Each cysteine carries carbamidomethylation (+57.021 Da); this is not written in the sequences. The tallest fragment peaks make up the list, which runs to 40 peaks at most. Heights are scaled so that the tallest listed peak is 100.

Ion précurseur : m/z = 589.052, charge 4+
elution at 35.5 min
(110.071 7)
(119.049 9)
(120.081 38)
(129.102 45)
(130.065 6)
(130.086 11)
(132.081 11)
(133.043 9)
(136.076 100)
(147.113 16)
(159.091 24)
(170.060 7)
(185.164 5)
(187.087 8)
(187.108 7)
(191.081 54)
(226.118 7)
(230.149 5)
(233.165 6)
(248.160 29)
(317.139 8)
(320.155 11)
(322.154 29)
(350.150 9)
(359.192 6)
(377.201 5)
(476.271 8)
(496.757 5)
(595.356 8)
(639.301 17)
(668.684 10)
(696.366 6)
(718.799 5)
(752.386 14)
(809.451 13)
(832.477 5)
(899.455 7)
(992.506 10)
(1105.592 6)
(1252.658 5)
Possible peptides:
1. YWCRPPQIFLCDKIVETK | 0.99
Chemical formula: C108H165N27O28S2; Theoretical neutral mass: 2352.1759 Da; Backbone bonds with an ion: 9 of 17; Taxon: Homo sapiens; Measured neutral mass: 2352.179 Da; Stretches of unproven order: Y1-W2, C3-I8, D12-I14
Peak annotations: 120.081 immonium F, 129.102 y1-H2O, 130.086 y1-NH3, 133.043 immonium C(cam), 136.076 immonium Y, 147.113 y1, 159.091 immonium W, 226.118 int. PQ, 230.149 y2-H2O, 248.160 y2, 317.139 int. CR, 322.154 a2, 350.150 b2, 359.192 y3-H2O, 377.201 y3, 476.271 y4, 496.757 y8++, 668.684 y16+++, 832.477 y7, 992.506 y8, 1105.592 y9, 1252.658 y10

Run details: Sampled organism(s): Homo sapiens. Sample details: material: urine; clinical group: healthy; extract: protein fraction (ultrafiltration retentate, digested); fraction: fraction 7-9; method: LC-MS/MS, Q Exactive. The fragmentation method was HCD.